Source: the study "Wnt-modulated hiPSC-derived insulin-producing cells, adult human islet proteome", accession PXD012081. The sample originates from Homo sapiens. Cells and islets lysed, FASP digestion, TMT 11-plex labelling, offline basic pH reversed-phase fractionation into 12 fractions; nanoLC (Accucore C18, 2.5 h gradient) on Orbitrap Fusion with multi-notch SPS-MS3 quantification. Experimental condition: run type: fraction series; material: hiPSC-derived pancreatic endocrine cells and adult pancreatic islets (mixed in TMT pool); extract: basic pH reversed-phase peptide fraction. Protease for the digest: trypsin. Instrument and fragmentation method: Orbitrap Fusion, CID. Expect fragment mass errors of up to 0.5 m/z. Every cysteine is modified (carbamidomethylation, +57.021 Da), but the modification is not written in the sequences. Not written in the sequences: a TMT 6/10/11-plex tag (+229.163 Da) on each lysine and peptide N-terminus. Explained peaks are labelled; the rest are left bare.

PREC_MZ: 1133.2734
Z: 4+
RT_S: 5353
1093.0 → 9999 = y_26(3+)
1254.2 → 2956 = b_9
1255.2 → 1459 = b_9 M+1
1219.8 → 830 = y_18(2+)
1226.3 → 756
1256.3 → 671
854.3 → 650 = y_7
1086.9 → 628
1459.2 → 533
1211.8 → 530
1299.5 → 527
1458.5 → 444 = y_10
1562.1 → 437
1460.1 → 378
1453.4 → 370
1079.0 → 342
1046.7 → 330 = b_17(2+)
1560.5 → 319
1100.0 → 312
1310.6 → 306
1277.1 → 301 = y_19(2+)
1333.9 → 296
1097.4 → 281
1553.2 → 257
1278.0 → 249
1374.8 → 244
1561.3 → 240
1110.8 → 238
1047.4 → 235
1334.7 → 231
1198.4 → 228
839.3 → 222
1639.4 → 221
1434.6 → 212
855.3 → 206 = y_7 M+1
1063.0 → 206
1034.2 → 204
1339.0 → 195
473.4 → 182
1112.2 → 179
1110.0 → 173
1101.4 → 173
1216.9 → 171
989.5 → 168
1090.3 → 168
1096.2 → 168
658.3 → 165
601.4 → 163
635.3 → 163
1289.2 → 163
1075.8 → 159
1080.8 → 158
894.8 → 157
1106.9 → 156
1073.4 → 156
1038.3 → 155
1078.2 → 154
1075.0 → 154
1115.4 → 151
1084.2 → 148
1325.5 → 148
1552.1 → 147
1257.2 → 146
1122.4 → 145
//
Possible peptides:
1. SGCTPCSCDPQGAVRDDCEQMTGLCSCKPGVAGPK - 90%
PTMs: only the fixed ones
Elemental formula: C173[13C]12H304N51[15N]3O63S7
Monoisotopic mass: 4529.0603 Da
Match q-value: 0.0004
From protein: Agrin (AGRN, O00468)
Position in protein: 842-876
Taxon: Homo sapiens
Order taken from the database: S1-D9, P10-D16, C18-C25, S26-K28, P29-K35